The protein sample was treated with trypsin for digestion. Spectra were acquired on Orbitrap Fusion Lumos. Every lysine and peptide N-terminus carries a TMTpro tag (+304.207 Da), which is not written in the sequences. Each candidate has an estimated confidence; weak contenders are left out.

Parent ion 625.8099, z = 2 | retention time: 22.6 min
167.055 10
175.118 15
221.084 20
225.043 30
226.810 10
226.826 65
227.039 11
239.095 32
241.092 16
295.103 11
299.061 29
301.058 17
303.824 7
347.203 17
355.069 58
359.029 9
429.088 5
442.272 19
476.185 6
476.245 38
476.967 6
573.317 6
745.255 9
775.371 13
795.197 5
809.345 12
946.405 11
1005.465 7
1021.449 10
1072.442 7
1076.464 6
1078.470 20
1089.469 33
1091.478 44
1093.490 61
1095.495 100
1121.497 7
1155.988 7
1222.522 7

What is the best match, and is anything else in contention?
1. HMSDETAR, confident

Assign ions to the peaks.
ion	m/z
y4	476.245
b1	442.272
y3	347.203
y1	175.118
b4	775.371
y7	809.345
b6	1005.465
b2	573.317

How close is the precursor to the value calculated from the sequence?
The m/z should be 625.8096 in theory, so the error is +0.5 ppm.